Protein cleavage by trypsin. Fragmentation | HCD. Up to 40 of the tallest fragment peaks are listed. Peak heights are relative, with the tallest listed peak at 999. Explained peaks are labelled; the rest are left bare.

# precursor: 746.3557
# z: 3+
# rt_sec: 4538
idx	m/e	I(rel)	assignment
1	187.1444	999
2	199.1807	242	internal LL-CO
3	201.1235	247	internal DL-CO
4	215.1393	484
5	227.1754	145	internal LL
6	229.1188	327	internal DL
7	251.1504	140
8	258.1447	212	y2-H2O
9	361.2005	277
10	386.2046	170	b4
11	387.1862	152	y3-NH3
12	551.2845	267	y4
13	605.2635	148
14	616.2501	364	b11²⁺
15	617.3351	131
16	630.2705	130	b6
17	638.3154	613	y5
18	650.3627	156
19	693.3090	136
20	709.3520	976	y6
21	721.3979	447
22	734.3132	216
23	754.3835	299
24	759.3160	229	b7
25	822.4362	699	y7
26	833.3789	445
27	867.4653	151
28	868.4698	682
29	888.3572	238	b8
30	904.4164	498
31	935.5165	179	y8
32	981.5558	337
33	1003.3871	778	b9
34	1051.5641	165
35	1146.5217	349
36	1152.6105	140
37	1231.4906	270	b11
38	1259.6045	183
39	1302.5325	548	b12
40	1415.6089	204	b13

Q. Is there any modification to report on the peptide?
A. None.

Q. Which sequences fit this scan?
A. KGEADEEEDLDALLASFQEK
Conf.: secure

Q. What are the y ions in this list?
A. y4, y5, y6, y7 and y8.

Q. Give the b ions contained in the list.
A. b4, b6, b7, b8, b9, b11, b12 and b13.